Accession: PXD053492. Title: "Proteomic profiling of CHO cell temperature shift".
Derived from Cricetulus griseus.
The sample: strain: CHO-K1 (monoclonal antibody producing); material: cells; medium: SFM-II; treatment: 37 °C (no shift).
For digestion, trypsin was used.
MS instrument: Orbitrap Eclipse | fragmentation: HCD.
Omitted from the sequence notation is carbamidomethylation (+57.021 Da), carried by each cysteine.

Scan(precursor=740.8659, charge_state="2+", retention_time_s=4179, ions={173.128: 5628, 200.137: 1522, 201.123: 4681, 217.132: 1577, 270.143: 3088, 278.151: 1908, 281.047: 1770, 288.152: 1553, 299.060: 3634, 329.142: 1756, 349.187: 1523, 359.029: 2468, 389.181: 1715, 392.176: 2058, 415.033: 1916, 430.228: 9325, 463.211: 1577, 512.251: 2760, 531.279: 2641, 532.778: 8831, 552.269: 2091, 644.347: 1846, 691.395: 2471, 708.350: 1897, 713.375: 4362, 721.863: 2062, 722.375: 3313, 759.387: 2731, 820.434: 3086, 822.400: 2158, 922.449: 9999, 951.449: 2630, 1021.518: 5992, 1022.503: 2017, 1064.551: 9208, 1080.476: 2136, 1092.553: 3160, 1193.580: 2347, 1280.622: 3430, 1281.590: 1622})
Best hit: SLSLEENGVGSNFK
Match probability: 0.90
PTMs: none; Molecular formula: C63H101N17O24; Monoisotopic mass: 1479.7205 Da; Explained intensity: 24%; Cleavages seen: 7 of 13; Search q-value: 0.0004; From protein: Dedicator of cytokinesis protein 8 isoform X2 (Dock8, A0A9J7JGN6); Protein positions: 449-462; Taxon: Cricetulus griseus; Precursor neutral mass: 1479.717 Da; Order not shown by the fragments: S1-L2, G8-V9, G10-K14
Fragment annotation: 552.269 -> y5 | 708.350 -> y7 | 822.400 -> y8 | 951.449 -> y9 | 1080.476 -> y10 | 1193.580 -> y11 | 1280.622 -> y12 | 201.123 -> b2 | 288.152 -> b3 | 270.143 -> b3-H2O | 173.128 -> a2